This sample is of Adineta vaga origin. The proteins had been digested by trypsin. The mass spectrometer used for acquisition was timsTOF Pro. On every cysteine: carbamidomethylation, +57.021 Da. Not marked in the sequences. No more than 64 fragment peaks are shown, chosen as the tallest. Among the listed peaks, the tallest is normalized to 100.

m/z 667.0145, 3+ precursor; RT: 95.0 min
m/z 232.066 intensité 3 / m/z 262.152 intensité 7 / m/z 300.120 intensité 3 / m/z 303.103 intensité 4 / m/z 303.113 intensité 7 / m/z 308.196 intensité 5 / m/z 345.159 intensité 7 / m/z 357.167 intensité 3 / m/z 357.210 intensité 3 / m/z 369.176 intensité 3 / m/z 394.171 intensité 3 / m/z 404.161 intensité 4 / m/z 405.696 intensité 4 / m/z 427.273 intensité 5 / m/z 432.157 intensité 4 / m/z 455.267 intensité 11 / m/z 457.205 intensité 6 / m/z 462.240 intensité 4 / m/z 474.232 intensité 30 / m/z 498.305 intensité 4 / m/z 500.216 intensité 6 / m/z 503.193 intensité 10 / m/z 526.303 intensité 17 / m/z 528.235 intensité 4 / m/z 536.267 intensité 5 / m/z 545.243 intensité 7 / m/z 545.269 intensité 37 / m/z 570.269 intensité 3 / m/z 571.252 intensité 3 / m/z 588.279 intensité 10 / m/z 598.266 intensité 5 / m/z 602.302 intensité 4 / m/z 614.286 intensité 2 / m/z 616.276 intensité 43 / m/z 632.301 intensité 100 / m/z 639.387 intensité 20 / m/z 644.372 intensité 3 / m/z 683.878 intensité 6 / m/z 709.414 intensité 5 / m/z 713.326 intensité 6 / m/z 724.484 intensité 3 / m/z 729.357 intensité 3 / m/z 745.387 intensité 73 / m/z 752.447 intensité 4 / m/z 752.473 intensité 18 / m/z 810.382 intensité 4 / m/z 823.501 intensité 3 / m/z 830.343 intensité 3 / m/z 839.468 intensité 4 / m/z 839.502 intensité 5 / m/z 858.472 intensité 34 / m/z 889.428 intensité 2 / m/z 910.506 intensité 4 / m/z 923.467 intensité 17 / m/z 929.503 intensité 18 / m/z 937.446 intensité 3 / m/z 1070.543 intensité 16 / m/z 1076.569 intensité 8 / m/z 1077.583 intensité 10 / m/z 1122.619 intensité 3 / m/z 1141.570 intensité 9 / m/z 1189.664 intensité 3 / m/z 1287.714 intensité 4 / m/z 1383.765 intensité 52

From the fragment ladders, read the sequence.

At charge 3+, a precursor m/z of 667.0145 gives a neutral mass of 1998.022 Da.

The y series is read from the C-terminus and starts from water plus a proton (19.018):
y2 262.152: +243.134 = possibly D + K, or R + S (order not shown)
y4 474.232: +212.080 = possibly D + P (order not shown)
y5 545.269: +71.037 = A
y6 632.301: +87.032 = S
y7 745.387: +113.086 = L/I
y8 858.472: +113.085 = L/I
y9 929.503: +71.031 = A
y10 1076.569: +147.066 = F
y11 1189.664: +113.095 = L/I
y13 1383.765: +194.101 = a mass that would fit P + P
End of the y ladder to MH+: 615.26 = unidentified residues

b ladder, starting at 1.007 for a proton, read from the N-terminus:
b? 303.113: +302.106 = unidentified residues
b? 432.157: +129.044 = E
b? 503.193: +71.036 = A
b? 616.276: +113.083 = L/I
b? 713.326: +97.050 = P
b? 810.382: +97.056 = P
b? 923.467: +113.085 = L/I
b? 1070.543: +147.076 = F
b? 1141.570: +71.027 = A

Combined: {302.106}EALPPLFALLSA{212.080}{243.134}. These steps give only the mass of each gap. Any L could be I.

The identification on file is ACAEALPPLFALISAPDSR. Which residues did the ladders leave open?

AC[Carbamidomethyl]A accounts for the 302.106 gap (calc. 302.105).
PD accounts for the 212.080 gap (calc. 212.080).
SR accounts for the 243.134 gap (calc. 243.133).
The whole peptide comes to 1998.024 Da, against 1998.022 measured.

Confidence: 0.99
Ions assigned: 262.152 y2 | 300.120 internal PDS | 303.113 b3 | 308.196 internal LPP | 404.161 a4 | 432.157 b4 | 455.267 internal PPLF | 457.205 y4-NH3 | 474.232 y4 | 503.193 b5 | 526.303 internal PPLFA | 545.269 y5 | 588.279 a6 | 598.266 b6-H2O | 614.286 y6-H2O | 616.276 b6 | 632.301 y6 | 639.387 internal PPLFAL | 683.878 y13-NH3++ | 713.326 b7 | 745.387 y7 | 810.382 b8 | 858.472 y8 | 923.467 b9 | 929.503 y9 | 1070.543 b10 | 1076.569 y10 | 1141.570 b11 | 1189.664 y11 | 1383.765 y13